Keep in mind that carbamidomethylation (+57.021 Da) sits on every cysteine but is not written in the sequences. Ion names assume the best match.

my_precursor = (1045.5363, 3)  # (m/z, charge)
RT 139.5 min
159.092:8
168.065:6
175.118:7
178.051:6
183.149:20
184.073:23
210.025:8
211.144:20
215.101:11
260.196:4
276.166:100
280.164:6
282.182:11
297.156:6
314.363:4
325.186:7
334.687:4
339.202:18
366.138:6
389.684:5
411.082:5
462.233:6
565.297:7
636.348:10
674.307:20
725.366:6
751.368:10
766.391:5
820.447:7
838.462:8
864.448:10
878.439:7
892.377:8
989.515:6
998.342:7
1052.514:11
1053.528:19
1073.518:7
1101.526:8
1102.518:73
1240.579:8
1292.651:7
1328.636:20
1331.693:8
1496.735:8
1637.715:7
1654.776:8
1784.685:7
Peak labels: 175.118 (y(1)+), 276.166 (y(2)+), 462.233 (y(4)+), 674.307 (y(6)+), 892.377 (y(8)+), 1102.518 (y(10)+), 838.462 (b(9)+), 1053.528 (y(19)-NH3++), 820.447 (b(9)-H2O+), 183.149 (internal PI-CO), 211.144 (internal PI), 282.182 (internal PAL), 339.202 (internal PIQ), 565.297 (internal PEPIQ)
Rank 1: TVGDAPALLSSEPEPIQTLIPLSMPDAN[+0.9840]TR
Reliability: low
Precursor neutral mass: 3133.587 Da

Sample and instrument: The analysed material came from Salmo salar. Recorded for this sample: material: blood plasma. The protease here was trypsin. Data acquired on Q Exactive.